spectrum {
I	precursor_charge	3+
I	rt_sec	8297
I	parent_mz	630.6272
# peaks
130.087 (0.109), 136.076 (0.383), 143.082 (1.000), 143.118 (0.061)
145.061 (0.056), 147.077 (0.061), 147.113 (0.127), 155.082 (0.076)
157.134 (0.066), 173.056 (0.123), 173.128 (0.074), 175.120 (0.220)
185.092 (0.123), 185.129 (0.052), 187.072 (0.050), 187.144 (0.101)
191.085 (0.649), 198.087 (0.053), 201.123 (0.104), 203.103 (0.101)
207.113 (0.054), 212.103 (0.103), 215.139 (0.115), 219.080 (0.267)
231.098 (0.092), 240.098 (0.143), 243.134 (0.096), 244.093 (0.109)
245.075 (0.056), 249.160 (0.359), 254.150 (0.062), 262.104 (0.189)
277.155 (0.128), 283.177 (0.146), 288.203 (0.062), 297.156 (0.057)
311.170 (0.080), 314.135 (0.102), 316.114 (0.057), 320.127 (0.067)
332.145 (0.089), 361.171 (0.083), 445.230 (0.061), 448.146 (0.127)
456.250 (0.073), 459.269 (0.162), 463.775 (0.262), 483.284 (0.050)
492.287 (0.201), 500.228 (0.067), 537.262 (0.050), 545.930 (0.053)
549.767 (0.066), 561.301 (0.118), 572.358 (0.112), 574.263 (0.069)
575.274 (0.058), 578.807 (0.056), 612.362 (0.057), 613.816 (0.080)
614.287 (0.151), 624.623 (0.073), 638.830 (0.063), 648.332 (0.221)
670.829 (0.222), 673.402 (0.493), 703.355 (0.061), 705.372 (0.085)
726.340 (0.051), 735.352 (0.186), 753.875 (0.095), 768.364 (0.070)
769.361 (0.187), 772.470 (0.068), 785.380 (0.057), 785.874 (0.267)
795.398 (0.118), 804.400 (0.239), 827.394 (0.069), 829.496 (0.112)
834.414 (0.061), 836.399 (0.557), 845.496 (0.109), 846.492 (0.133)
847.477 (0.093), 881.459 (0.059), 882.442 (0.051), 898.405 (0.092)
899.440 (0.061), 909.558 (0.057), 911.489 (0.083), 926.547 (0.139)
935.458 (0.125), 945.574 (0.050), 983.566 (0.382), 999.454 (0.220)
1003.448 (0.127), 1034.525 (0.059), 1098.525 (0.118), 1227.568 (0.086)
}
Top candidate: SMTTELEVTEGM[+15.9949]RFDK
Confidence in the match: 99%
Close rivals: none found
Modified residues: oxidation on M12
Formula: C78H128N20O30S2
Theoretical neutral mass: 1888.8547 Da
Intensity explained: 35%
Backbone bonds with an ion: 10 of 15
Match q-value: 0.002
Measured neutral mass: 1888.860 Da
Stretches of unproven order: S1-M2, G11-D15
Labelled peaks:
- y1, 147.11
- y6, 769.36
- y7, 898.41
- y8, 999.45
- y8++, 500.23
- y9, 1098.53
- y9++, 549.77
- y10, 1227.57
- y10++, 614.29
- y11++, 670.83
- y12++, 735.35
- y13++, 785.87
- y14++, 836.40
- b2, 219.08
- b3, 320.13
- y1-NH3, 130.09
- y6-CH4SO, 705.37
- y7-CH4SO, 834.41
- y8-CH4SO, 935.46
- y9-CH4SO, 1034.53
- y11-CH4SO++, 638.83
- y12-CH4SO++, 703.36
- y12-H2O++, 726.34
- y13-CH4SO++, 753.88
- y14-CH4SO++, 804.40
- y14-H2O++, 827.39
- a2, 191.09
- prec-H2O+++, 624.62
- int(TTE-H2O), 314.14
- int(TTE), 332.15
- int(TTEL), 445.23

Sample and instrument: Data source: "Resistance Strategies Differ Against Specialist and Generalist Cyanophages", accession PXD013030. Conditions of this sample: organism: Synechococcus; treatment: cyanophage infection. Enzyme used for proteolysis: trypsin. Instrument = Q Exactive; fragmentation = HCD.